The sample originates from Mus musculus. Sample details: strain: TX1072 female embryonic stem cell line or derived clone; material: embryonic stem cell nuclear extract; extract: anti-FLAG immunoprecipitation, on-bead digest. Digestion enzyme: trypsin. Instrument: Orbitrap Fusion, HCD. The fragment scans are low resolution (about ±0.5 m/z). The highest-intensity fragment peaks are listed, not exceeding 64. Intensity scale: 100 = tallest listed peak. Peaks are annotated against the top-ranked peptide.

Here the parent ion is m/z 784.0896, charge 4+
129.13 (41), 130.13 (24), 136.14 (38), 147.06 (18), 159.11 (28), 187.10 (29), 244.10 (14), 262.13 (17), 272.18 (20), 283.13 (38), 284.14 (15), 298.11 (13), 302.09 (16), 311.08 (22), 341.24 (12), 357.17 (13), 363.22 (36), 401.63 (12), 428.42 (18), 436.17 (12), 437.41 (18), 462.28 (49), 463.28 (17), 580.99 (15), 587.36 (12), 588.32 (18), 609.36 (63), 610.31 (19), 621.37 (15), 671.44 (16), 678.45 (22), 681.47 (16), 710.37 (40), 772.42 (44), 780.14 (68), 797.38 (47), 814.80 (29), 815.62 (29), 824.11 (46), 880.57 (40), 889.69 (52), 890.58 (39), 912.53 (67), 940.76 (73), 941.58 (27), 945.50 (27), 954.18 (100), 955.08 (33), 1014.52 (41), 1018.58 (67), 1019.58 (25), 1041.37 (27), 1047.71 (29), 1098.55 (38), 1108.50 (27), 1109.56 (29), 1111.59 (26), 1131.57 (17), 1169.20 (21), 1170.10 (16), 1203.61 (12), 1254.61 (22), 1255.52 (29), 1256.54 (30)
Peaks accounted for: 262.13 y2 +SR, 363.22 y3 +T, 462.28 y4 +V, 609.36 y5 +F, 710.37 y6 +T, 797.38 y7 +S, 912.53 y8 +D, 1041.37 y9 +E, 1098.55 y10 +G, 272.18 b2 +DR, 588.32 b6, 401.63 b8++ +IT, 437.41 b9++ +A, 824.11 b17++, 889.69 b18++ +M, 954.18 b19++ +E, 1018.58 b20++ +E, 1111.59 b22++ +GE, 1169.20 b23++ +D, 1014.52 b11-NH3, 880.57 b18-H2O++, 1203.61 b24-H2O++, 244.10 a2 or y2-H2O, 463.28 y4 iso1, 610.31 y5 iso1
Sequence: DRMGGAITAASCNHSSSMEEGEDSTFVTSR (confidence 99%)
Chemical formula: C123H197N39O51S3; Theoretical neutral mass: 3132.3183 Da; Precursor mass error: +3.5 ppm; Matched intensity: 47%; Backbone bonds with an ion: 16 of 29; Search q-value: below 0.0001; Protein: Leucine zipper protein 1 (Luzp1, Q8R4U7); Location: 1000-1029